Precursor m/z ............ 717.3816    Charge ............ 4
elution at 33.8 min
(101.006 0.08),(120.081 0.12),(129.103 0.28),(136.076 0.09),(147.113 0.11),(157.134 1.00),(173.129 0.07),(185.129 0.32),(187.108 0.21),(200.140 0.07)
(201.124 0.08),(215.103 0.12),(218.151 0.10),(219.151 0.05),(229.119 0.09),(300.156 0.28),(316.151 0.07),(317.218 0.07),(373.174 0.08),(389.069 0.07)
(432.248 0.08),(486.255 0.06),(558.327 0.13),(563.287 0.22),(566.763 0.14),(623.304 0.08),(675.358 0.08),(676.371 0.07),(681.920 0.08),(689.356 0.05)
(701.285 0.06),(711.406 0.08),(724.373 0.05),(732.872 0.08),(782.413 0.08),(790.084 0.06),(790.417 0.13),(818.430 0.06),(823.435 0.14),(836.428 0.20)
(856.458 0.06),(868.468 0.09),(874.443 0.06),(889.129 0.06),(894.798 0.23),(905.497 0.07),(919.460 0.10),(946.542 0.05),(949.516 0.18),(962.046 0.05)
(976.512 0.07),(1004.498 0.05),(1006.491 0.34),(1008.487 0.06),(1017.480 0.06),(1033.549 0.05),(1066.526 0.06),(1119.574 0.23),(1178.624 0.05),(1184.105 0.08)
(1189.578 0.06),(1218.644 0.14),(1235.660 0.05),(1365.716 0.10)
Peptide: ALDVTSNTLKDNTKFVISENIMDVAK
Certainty: tentative, 50%
Also possible: ALDVTSNTLKDNTKFVISENLMDVAK (tentative, 50%)
Neutral mass: 2865.497 Da
Explained peaks for the first candidate:
imm(F)	120.081
y1-H2O	129.103
y1	147.113
a2	157.134
b2	185.129
internal-DV-CO	187.108
y2-H2O	200.140
y2-NH3	201.124
internal-DV	215.103
y2	218.151
internal-LD	229.119
b3	300.156
internal-DVT	316.151
y3	317.218
y4	432.248
y5	563.287
y6	676.371
y7	790.417
y22(3+)	823.435
y23(3+)	856.458
y24(3+)	894.798
y8	919.460
y17(2+)	976.512
y9	1006.491
y10	1119.574
y21(2+)	1184.105
y11	1218.644
y12	1365.716

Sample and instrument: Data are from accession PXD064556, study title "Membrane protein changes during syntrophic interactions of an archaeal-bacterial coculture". Species listed for the study: Nitratidesulfovibrio vulgaris str. Hildenborough and Methanococcus maripaludis S2. The sample: treatment: monoculture; material: whole cells; medium: CCMA medium, anaerobic, 37 °C; time: stationary phase. Peptides were produced with trypsin as the protease. These are HCD spectra acquired on Orbitrap Exploris 480.